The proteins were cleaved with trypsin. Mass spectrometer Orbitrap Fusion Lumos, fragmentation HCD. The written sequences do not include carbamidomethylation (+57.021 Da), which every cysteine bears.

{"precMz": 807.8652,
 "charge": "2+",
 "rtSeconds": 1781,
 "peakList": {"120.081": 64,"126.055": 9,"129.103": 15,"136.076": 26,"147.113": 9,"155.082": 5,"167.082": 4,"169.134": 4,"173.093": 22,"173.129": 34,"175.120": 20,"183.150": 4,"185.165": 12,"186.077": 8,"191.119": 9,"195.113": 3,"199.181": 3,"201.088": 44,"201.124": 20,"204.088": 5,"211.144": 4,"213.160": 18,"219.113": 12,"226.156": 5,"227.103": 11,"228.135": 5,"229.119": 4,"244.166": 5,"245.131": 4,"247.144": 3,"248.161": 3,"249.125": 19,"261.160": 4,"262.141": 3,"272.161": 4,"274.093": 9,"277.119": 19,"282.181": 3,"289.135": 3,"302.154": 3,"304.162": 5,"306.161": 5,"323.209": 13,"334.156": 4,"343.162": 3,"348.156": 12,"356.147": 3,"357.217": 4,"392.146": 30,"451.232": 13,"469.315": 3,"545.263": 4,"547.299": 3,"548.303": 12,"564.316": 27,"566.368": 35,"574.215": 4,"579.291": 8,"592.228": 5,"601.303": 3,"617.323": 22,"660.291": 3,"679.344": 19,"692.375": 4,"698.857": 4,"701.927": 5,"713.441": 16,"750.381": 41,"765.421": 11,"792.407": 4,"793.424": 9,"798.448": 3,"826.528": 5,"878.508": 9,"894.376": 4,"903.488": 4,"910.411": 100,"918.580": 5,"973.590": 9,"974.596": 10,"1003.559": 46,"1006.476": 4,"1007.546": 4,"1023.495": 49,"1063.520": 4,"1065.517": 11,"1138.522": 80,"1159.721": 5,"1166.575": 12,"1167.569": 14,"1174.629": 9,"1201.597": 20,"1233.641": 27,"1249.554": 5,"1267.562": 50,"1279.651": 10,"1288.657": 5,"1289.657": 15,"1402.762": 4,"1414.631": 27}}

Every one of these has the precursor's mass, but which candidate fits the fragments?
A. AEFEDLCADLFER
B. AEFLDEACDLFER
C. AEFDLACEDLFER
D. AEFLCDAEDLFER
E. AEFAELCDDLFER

A

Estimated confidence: confident
Ions assigned: y1 at 175.120, y2 at 304.162, y3 at 451.232, y4 at 564.316, y5 at 679.344, y6 at 750.381, y7 at 910.411, y8 at 1023.495, y9 at 1138.522, y10 at 1267.562, y11 at 1414.631, b2 at 201.088, b3 at 348.156, b5 at 592.228, y8-NH3 at 1006.476, y10-H2O at 1249.554, b5-H2O at 574.215, a2 at 173.093, internal DL-CO at 201.124, internal DL at 229.119, internal EF-CO at 249.125, internal LF at 261.160, internal EF at 277.119, internal FED at 392.146, immonium F at 120.081